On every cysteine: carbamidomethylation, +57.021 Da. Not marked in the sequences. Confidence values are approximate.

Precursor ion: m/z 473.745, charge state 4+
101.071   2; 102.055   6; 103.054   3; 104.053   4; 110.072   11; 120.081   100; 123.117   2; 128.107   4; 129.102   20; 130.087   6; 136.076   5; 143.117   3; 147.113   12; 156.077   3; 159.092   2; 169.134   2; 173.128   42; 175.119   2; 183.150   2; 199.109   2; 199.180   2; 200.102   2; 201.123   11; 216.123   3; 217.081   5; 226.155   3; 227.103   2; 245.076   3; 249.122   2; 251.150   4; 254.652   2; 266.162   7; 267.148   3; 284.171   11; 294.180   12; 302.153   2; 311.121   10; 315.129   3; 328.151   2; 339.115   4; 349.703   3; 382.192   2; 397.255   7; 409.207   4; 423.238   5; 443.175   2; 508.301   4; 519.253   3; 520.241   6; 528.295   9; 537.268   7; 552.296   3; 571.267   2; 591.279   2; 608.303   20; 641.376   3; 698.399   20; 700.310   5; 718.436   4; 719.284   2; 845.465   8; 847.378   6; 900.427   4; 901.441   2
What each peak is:
- 147.113: y1
- 284.171: y2
- 397.255: y3
- 528.295: y4
- 641.376: y5
- 698.399: y6
- 349.703: y6^2
- 845.465: y7
- 423.238: y7^2
- 201.123: b2
- 900.427: b8
- 129.102: y1-18
- 130.087: y1-17
- 266.162: y2-18
- 267.148: y2-17
- 173.128: a2
- 199.109: PE-28 internal
- 217.081: TD internal
- 226.155: KP internal
- 227.103: PE internal
- 245.076: DE internal
- 251.150: LH internal
- 302.153: GLM internal
- 328.151: PET internal
- 382.192: MLH internal
- 443.175: PETD internal
- 719.284: PETDEF internal
- 102.055: imm(E)
- 104.053: imm(M)
- 110.072: imm(H)
- 120.081: imm(F)
Call: SIKPETDEFFGLMLHK, 99%
Elemental formula: C87H134N20O25S | Calculated monoisotopic mass: 1890.9550 Da | Intensity explained: 70% | Backbone bonds with an ion: 9 of 15 | Species: Danio rerio | Measured neutral mass: 1890.951 Da

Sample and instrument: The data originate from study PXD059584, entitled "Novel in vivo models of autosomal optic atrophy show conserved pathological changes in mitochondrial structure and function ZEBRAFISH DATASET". Species of origin: Danio rerio. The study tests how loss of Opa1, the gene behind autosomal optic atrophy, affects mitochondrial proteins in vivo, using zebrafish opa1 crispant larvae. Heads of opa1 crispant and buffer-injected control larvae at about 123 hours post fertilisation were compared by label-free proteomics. Proteolysis was carried out with trypsin. Mass spectrometer: Q Exactive. Note that fragments of known charge are reported as if singly charged.